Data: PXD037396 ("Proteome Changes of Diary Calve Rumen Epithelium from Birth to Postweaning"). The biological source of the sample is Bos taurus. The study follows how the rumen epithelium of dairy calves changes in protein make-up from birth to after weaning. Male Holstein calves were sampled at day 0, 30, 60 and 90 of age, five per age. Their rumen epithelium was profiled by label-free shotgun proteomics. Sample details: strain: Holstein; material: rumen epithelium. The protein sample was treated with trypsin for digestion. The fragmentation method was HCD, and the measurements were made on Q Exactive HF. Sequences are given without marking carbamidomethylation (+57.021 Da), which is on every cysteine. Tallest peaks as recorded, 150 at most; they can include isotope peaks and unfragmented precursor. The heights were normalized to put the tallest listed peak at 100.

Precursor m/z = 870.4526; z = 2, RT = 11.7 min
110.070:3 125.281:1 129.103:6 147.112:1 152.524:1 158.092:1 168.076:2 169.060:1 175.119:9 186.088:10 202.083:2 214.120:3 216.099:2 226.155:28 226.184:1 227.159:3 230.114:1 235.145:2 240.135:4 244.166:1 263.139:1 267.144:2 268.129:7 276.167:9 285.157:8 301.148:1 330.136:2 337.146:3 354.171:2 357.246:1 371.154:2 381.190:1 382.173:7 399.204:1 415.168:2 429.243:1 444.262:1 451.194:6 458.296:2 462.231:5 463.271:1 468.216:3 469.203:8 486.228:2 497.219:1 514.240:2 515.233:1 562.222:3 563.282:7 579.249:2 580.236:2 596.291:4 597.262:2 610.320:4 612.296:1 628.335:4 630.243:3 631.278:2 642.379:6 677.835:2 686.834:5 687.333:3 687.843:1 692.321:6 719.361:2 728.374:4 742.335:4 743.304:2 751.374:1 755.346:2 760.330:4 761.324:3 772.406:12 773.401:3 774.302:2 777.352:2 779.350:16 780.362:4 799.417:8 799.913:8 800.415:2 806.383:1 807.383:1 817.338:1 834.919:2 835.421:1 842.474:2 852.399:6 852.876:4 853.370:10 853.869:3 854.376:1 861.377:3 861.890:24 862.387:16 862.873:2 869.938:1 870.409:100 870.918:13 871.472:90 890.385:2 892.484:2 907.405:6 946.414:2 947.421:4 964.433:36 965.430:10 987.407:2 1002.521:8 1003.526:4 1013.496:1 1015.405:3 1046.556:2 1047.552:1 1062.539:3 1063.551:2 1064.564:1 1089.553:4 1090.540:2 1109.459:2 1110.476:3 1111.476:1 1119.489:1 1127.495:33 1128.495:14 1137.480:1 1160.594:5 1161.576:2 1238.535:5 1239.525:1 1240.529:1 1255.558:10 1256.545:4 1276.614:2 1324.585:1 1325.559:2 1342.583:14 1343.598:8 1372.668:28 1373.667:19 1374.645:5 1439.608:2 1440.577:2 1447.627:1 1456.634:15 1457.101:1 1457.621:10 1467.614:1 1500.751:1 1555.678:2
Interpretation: AAPKPDASPSVSSTPATR (99%)
Modifications: none
Molecular formula: C73H122N22O27
Calculated monoisotopic mass: 1738.8850 Da
Backbone bonds with an ion: 11 of 17
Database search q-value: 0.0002
Organism: Bos taurus
Order not shown by the fragments: P5-D6, P9-V11, S12-T14, P15-A16
Peak assignments:
y1 +R 175.119
y2 +T 276.167
y4 +PA 444.262
y7 +SST 719.361
y10 +PSV 1002.521
y11 +S 1089.553
y12 +A 1160.594
y14 +PD 1372.668
y14(2+) 686.834
y15 +K 1500.751
y16(2+) +P 799.417
y17(2+) +A 834.919
b3 +AAP 240.135
y1-NH3 158.092
y14-H2O(2+) 677.835
b6-NH3 563.282
b12-H2O 1090.540
y14(2+) iso1 687.333
y16(2+) iso1 799.913
y16(2+) iso2 800.415
y17(2+) iso1 835.421
y10 iso1 1003.526
y14 iso1 1373.667
Probably co-isolated: QGVNSQYGQSETGETR, charge 2, m/z 870.90; its peaks: b2 186.088, b3 285.157, y4 462.231, b5 486.228, y6 692.321, b7 777.352, y7 779.350, y8 907.405, y9 964.433, y10 1127.495, y11 1255.558, y12 1342.583, y13 1456.634